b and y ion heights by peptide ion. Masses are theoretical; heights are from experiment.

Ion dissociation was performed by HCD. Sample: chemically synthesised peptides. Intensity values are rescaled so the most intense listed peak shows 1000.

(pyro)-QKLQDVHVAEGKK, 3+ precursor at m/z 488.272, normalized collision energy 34
<peaks>
[147.113,660] (y1)
[240.134,980] (b2)
[275.208,110] (y2)
[316.192,20] (y6++)
[332.229,390] (y3)
[353.218,520] (b3)
[384.722,700] (y7++)
[416.719,560] (b7++)
[434.256,570] (y8++)
[461.272,180] (y4)
[466.253,100] (b8++)
[481.277,160] (b4)
[491.769,370] (y9++)
[501.772,50] (b9++)
[532.309,1000] (y5)
[555.799,230] (y10++)
[566.293,40] (b10++)
[596.304,490] (b5)
[612.341,460] (y11++)
[631.377,960] (y6)
[658.852,90] (b12++)
[695.372,240] (b6)
[768.436,330] (y7)
[832.431,380] (b7)
[867.505,90] (y8)
[931.500,80] (b8)
[982.532,150] (y9)
[1002.537,50] (b9)
[1131.579,70] (b10)
[1188.601,50] (b11)
</peaks>

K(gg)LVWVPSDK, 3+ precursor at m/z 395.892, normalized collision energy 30
<peaks>
[147.113,100] (y1)
[223.616,190] (y4++)
[262.140,160] (y2)
[321.192,20] (b4++)
[349.172,250] (y3)
[356.229,140] (b2)
[446.225,1000] (y4)
[455.298,260] (b3)
[545.293,90] (y5)
[641.377,240] (b4)
[731.372,60] (y6)
[740.445,20] (b5)
</peaks>

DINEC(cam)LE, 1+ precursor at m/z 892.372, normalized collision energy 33
<peaks>
[148.060,72] (y1)
[229.118,639] (b2)
[261.145,205] (y2)
[343.161,1000] (b3)
[421.175,385] (y3)
[472.204,855] (b4)
[632.234,181] (b5)
[745.319,36] (b6)
</peaks>

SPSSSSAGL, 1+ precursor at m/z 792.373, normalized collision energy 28
<peaks>
[185.092,433] (b2)
[189.123,75] (y2)
[260.160,119] (y3)
[272.124,388] (b3)
[347.193,134] (y4)
[359.156,582] (b4)
[434.225,194] (y5)
[446.188,612] (b5)
[521.257,269] (y6)
[533.220,492] (b6)
[604.257,1000] (b7)
[608.289,104] (y7)
[661.279,522] (b8)
[705.341,358] (y8)
</peaks>

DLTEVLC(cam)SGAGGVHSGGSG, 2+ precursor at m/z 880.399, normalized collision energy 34
<peaks>
[229.118,640] (b2)
[277.114,30] (y4)
[330.166,730] (b3)
[364.146,60] (y5)
[459.209,540] (b4)
[501.205,1000] (y6)
[558.277,350] (b5)
[600.274,110] (y7)
[657.295,200] (y8)
[671.361,80] (b6)
[714.317,420] (y9)
[785.354,170] (y10)
[842.375,430] (y11)
[929.407,440] (y12)
[1089.438,620] (y13)
[1202.522,480] (y14)
[1301.590,150] (y15)
[1430.633,40] (y16)
</peaks>

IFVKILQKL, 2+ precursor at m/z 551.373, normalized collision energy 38
<peaks>
[132.102,80] (y1)
[260.197,580] (y2)
[261.160,1000] (b2)
[360.228,140] (b3)
[371.763,100] (y6++)
[388.255,160] (y3)
[421.297,90] (y7++)
[488.323,400] (b4)
[494.831,150] (y8++)
[501.340,290] (y4)
[601.407,330] (b5)
[614.424,210] (y5)
[714.491,110] (b6)
[742.519,350] (y6)
[841.587,290] (y7)
[988.655,110] (y8)
</peaks>

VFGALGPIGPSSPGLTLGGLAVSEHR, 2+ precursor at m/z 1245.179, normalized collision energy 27
<peaks>
[175.119,222] (y1)
[247.144,22] (b2)
[304.166,78] (b3)
[312.178,211] (y2)
[375.203,178] (b4)
[441.220,56] (y3)
[488.287,178] (b5)
[528.253,378] (y4)
[545.308,200] (b6)
[627.321,167] (y5)
[642.361,122] (b7)
[698.358,244] (y6)
[703.891,22] (y14++)
[755.445,411] (b8)
[811.442,56] (y7)
[812.466,322] (b9)
[839.450,89] (y17++)
[867.960,233] (y18++)
[868.464,289] (y8)
[909.519,22] (b10)
[924.502,22] (y19++)
[925.485,333] (y9)
[973.029,822] (y20++)
[996.551,67] (b11)
[1001.539,1000] (y21++)
[1038.569,144] (y10)
[1058.081,333] (y22++)
[1083.583,189] (b12)
[1093.600,100] (y23++)
[1122.111,289] (y24++)
[1139.617,222] (y11)
[1195.645,78] (y25++)
[1237.658,44] (b14)
[1252.701,33] (y12)
[1309.722,56] (y13)
[1350.742,67] (b15)
[1406.775,678] (y14)
[1451.789,33] (b16)
[1493.807,144] (y15)
[1564.873,33] (b17)
[1580.839,44] (y16)
[1677.892,444] (y17)
[1678.916,344] (b19)
[1734.913,556] (y18)
[1792.000,22] (b20)
[1847.997,22] (y19)
[1863.037,11] (b21)
[1945.050,111] (y20)
[1962.106,22] (b22)
</peaks>

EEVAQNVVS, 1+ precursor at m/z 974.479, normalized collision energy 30
<peaks>
[259.092,896] (b2)
[358.161,1000] (b3)
[429.198,573] (b4)
[557.257,656] (b5)
[671.299,875] (b6)
[770.368,1000] (b7)
[869.436,260] (b8)
</peaks>

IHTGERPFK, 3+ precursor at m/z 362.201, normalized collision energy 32
<peaks>
[147.113,530] (y1)
[251.150,890] (b2)
[274.171,50] (y4++)
[294.181,180] (y2)
[347.685,50] (b6++)
[352.198,40] (b3)
[367.203,250] (y6++)
[391.234,280] (y3)
[396.212,30] (b7++)
[409.219,90] (b4)
[417.727,600] (y7++)
[469.746,60] (b8++)
[486.257,220] (y8++)
[547.335,190] (y4)
[676.378,200] (y5)
[733.399,1000] (y6)
[791.416,20] (b7)
[834.447,710] (y7)
</peaks>

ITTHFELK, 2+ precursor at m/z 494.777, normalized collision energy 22
<peaks>
[147.113,260] (y1)
[215.139,500] (b2)
[260.197,720] (y2)
[337.187,70] (y5++)
[387.711,740] (y6++)
[389.239,50] (y3)
[438.235,900] (y7++)
[453.246,90] (b4)
[536.308,200] (y4)
[600.314,60] (b5)
[673.367,280] (y5)
[729.357,570] (b6)
[774.414,1000] (y6)
[842.441,210] (b7)
[875.462,460] (y7)
</peaks>

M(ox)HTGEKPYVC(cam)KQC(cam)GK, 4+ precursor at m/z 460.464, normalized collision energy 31
<peaks>
[147.113,150] (y1)
[204.134,120] (y2)
[222.089,30] (b4++)
[246.615,40] (y4++)
[285.102,330] (b2)
[310.663,20] (y5++)
[364.165,270] (y3)
[380.516,600] (y9+++)
[386.149,90] (b3)
[390.678,140] (y6++)
[399.184,60] (b7++)
[423.214,30] (y10+++)
[440.212,550] (y7++)
[443.171,70] (b4)
[466.229,20] (y11+++)
[480.716,70] (b8++)
[485.236,90] (y12+++)
[492.223,220] (y4)
[518.918,260] (y13+++)
[521.744,340] (y8++)
[530.250,80] (b9++)
[564.605,120] (y14+++)
[570.270,1000] (y9++)
[572.213,230] (b5)
[610.265,20] (b10++)
[620.318,180] (y5)
[674.313,40] (b11++)
[698.839,20] (y11++)
[700.308,80] (b6)
[727.350,50] (y12++)
[777.874,20] (y13++)
[780.349,250] (y6)
[879.418,170] (y7)
[1042.481,60] (y8)
[1139.534,20] (y9)
</peaks>

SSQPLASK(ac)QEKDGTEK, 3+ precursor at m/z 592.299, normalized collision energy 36
<peaks>
[147.113,190] (y1)
[175.071,150] (b2)
[276.155,90] (y2)
[303.130,40] (b3)
[377.203,40] (y3)
[434.225,290] (y4)
[549.251,200] (y5)
[552.780,130] (y9++)
[596.296,350] (y10++)
[631.815,680] (y11++)
[671.336,30] (b7)
[677.346,200] (y6)
[688.357,350] (y12++)
[736.883,1000] (y13++)
[806.389,220] (y7)
[934.448,210] (y8)
[1104.553,140] (y9)
[1191.585,300] (y10)
[1262.622,360] (y11)
[1375.706,60] (y12)
</peaks>

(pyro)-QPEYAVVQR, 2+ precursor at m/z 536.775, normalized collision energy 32
<peaks>
[175.119,380] (y1)
[209.092,330] (b2)
[303.178,320] (y2)
[338.135,650] (b3)
[402.246,980] (y3)
[501.198,480] (b4)
[501.314,880] (y4)
[572.235,310] (b5)
[572.352,1000] (y5)
[735.415,240] (y6)
[864.457,160] (y7)
[898.430,90] (b8)
</peaks>

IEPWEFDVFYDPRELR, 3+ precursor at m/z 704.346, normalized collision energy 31
<peaks>
[175.119,40] (y1)
[243.134,120] (b2)
[288.203,120] (y2)
[335.703,1000] (y5++)
[417.246,10] (y3)
[548.283,30] (y8++)
[597.817,140] (y9++)
[655.330,70] (y10++)
[670.399,350] (y5)
[728.865,190] (y11++)
[793.386,280] (y12++)
[886.426,190] (y13++)
[934.952,190] (y14++)
</peaks>